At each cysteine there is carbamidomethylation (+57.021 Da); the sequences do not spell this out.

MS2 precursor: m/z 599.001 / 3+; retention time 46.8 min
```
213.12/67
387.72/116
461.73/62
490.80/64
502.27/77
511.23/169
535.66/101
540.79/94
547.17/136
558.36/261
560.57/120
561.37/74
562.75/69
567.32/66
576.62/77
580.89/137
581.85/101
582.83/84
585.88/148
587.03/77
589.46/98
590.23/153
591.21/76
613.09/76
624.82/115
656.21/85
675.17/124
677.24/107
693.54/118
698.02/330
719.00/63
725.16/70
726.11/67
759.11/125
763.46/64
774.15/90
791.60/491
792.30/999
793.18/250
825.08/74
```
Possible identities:
1. LVGGGLHNSSVVQGMVLK - 0.99
Modified residues: none
Formula: C78H135N23O23S
Matched intensity: 40%
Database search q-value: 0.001
Fragment matches:
213.12: b2
387.72: y7(2+)
461.73: b10(2+)
502.27: b11-H2O(2+)
511.23: b11(2+)
547.17: y5
560.57: b12(2+)
624.82: b13(2+)
675.17: y6
719.00: b15(2+)
763.46: y15(2+)
774.15: y7
792.30: y16(2+)
825.08: b17(2+)

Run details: Digestion: trypsin. The spectra were recorded with CID fragmentation. Expect fragment mass errors of up to 0.5 m/z.